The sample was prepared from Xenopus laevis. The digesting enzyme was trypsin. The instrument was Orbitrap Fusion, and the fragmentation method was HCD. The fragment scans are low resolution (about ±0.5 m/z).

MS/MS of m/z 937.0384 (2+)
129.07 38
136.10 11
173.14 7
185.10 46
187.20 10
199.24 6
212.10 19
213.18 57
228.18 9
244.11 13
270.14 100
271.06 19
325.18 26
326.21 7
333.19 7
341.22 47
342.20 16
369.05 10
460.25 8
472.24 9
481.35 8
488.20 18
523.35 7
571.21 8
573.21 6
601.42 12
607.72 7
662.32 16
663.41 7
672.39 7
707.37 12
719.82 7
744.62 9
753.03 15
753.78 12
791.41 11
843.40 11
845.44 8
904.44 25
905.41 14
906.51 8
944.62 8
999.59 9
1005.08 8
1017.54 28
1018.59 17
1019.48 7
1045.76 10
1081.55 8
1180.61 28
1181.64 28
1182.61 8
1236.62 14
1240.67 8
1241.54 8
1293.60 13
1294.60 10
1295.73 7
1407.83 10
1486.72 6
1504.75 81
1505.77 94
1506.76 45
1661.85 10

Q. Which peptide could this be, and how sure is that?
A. LVGVPNLYILETIDSVK [99%]

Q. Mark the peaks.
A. 129.07 (y1-H2O), 136.10 (Y immonium), 185.10 (a2), 213.18 (b2), 228.18 (y2-H2O), 270.14 (b3), 333.19 (y3), 341.22 (a4), 662.32 (y6), 663.41 (y6 isotope), 753.03 (y13^2+), 791.41 (y7), 904.44 (y8), 905.41 (y8 isotope), 999.59 (y9-H2O), 1017.54 (y9), 1018.59 (y9 isotope), 1180.61 (y10), 1293.60 (y11), 1294.60 (y11 isotope), 1407.83 (y12 or b13-H2O), 1486.72 (y13-H2O), 1504.75 (y13), 1505.77 (y13 isotope)

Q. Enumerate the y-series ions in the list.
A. y3, y6, y7, y8, y9, y10, y11 and y13.

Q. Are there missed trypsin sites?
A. Zero.

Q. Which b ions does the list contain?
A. b2 and b3.